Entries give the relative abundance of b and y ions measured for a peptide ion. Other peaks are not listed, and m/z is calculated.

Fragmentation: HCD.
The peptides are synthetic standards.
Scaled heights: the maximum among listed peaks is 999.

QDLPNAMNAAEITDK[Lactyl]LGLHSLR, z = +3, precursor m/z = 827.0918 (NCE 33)
175.119 335 y1
256.651 107 y4²⁺
288.203 134 y2
341.703 121 y6²⁺
375.235 272 y3
498.303 142 y8²⁺
512.294 399 y4
555.817 69 y9²⁺
606.341 184 y10²⁺
625.378 129 y5
662.883 103 y11²⁺
682.399 999 y6
727.404 80 y12²⁺
762.923 140 y13²⁺
795.484 492 y7
798.441 93 y14²⁺
855.463 151 y15²⁺
920.983 46 y16²⁺
995.600 286 y8
1013.523 54 y18²⁺
1110.627 355 y9
1211.674 747 y10
1324.758 242 y11
1453.801 237 y12
1524.838 201 y13
1595.875 67 y14

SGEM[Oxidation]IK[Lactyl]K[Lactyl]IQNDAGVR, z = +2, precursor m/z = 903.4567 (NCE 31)
145.061 61 b2
175.119 292 y1
274.103 277 b3
274.187 56 y2
331.209 210 y3
380.191 3 y7²⁺
402.246 487 y4
421.139 798 b4
517.273 180 y5
534.223 315 b5
631.316 377 y6
636.849 56 y10²⁺
693.391 6 y11²⁺
734.339 191 b6
759.374 922 y7
766.909 7 y12²⁺
831.430 1 y13²⁺
872.458 995 y8
934.455 129 b7
1047.539 65 b8
1072.575 999 y9
1175.598 3 b9
1272.691 718 y10
1289.641 6 b10
1385.775 203 y11
1532.810 5 y12

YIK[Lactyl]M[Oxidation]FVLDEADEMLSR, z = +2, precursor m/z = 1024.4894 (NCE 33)
175.119 175 y1
262.151 97 y2
277.155 56 b2
375.235 87 y3
477.271 336 b3
506.276 134 y4
624.306 86 b4
635.318 302 y5
750.345 107 y6
771.375 58 b5
821.382 184 y7
870.443 37 b6
886.416 28 y14²⁺
950.425 386 y8
1065.452 591 y9
1178.536 999 y10
1277.604 539 y11
1424.673 734 y12
1571.708 142 y13
1771.824 29 y14

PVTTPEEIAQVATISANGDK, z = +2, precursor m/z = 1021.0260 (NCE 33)
147.113 167 y1
197.128 999 b2
262.140 103 y2
298.176 795 b3
319.161 361 y3
399.224 486 b4
433.204 230 y4
496.277 44 b5
504.241 193 y5
591.273 711 y6
625.319 48 b6
704.357 194 y7
754.362 141 b7
805.405 360 y8
821.918 30 y16²⁺
867.446 117 b8
876.442 644 y9
938.483 54 b9
975.511 286 y10
1066.542 93 b10
1103.569 281 y11
1165.610 68 b11
1174.606 550 y12
1236.647 44 b12
1287.690 200 y13
1416.733 113 y14
1545.776 64 y15
1642.828 519 y16
1743.876 38 y17
1844.924 49 y18

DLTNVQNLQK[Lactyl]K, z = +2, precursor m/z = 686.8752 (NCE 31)
147.113 545 y1
229.118 928 b2
330.166 407 b3
347.229 637 y2
415.740 13 y6²⁺
444.209 169 b4
465.274 23 y7²⁺
475.287 330 y3
522.296 26 y8²⁺
572.820 33 y9²⁺
588.372 305 y4
629.362 17 y10²⁺
671.336 43 b6
702.414 672 y5
785.379 106 b7
830.473 999 y6
929.541 425 y7
1043.584 451 y8
1144.632 242 y9

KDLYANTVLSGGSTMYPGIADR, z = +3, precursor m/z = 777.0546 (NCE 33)
175.119 974 y1
181.095 35 y3²⁺
244.129 106 b2
290.146 92 y2
314.674 133 y6²⁺
357.213 341 b3
361.183 161 y3
474.267 47 y4
531.289 170 y5
628.341 999 y6
791.405 546 y7

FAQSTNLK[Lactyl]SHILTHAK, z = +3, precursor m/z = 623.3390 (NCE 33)
147.113 198 y1
218.150 301 y2
219.113 552 b2
347.171 130 b3
355.209 275 y3
410.245 68 y7²⁺
434.203 67 b4
453.761 189 y8²⁺
456.257 336 y4
553.819 357 y9²⁺
569.341 378 y5
610.362 268 y10²⁺
667.383 274 y11²⁺
682.425 231 y6
717.907 449 y12²⁺
761.423 999 y13²⁺
819.484 244 y7
825.452 254 y14²⁺
860.971 205 y15²⁺
906.516 661 y8
1106.632 423 y9
1219.716 126 y10
1333.759 80 y11
1434.806 39 y12